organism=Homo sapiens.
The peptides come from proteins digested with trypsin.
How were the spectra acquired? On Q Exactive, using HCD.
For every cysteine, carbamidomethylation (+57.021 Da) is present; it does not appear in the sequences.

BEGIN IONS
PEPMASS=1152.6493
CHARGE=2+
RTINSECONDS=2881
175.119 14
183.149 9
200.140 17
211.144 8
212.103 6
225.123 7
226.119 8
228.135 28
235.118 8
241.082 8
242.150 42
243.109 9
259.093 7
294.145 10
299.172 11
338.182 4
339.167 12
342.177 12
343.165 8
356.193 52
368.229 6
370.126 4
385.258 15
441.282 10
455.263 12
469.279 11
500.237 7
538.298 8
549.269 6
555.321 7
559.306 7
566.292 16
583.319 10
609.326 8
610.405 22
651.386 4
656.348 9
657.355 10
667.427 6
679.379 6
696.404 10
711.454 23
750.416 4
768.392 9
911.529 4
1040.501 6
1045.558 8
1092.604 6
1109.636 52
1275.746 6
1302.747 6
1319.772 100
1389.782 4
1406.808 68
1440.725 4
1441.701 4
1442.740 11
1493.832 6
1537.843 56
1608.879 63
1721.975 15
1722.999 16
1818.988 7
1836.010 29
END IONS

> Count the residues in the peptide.
21 amino acid residues.

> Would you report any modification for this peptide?
Negative.

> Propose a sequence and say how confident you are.
LQNINLAMSPLPTAETPKPLR
Confidence in the match: very strong, 99%

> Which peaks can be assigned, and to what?
m/z 175.12: y1+
m/z 183.15: int(PL-CO)
m/z 200.14: int(NI-CO)
m/z 211.14: int(PL)
m/z 225.12: b2-NH3+
m/z 228.14: int(NI)
m/z 242.15: b2+
m/z 243.11: int(QN)
m/z 299.17: int(NLA)
m/z 338.18: b3-H2O+
m/z 339.17: b3-NH3+
m/z 342.18: int(NIN)
m/z 356.19: b3+
m/z 368.23: y3-NH3+
m/z 385.26: y3+
m/z 441.28: a4+
m/z 455.26: int(NINL)
m/z 469.28: b4+
m/z 500.24: int(PTAET)
m/z 555.32: y10++
m/z 566.29: b5-NH3+
m/z 583.32: b5+
m/z 609.33: int(PLPTAE)
m/z 610.41: y5+
m/z 651.39: y12-H2O++
m/z 679.38: b6-NH3+
m/z 696.40: b6+
m/z 711.45: y6+
m/z 750.42: b7-NH3+
m/z 911.53: y8+
m/z 1092.60: y10-NH3+
m/z 1109.64: y10+
m/z 1302.75: y12-NH3+
m/z 1319.77: y12+
m/z 1389.78: y13-NH3+
m/z 1406.81: y13+
m/z 1537.84: y14+
m/z 1608.88: y15+
m/z 1721.98: y16+
m/z 1818.99: y17-NH3+
m/z 1836.01: y17+

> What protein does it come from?
Hypoxia-inducible factor 1-alpha (HIF1A, Q16665), residues 443 to 463.

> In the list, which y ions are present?
y1, y3, y5, y6, y8, y10, y12, y13, y14, y15, y16 and y17.

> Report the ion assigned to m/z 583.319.
At m/z 583.319: b5+, corresponding to the first 5 residues (LQNIN), charge 1+.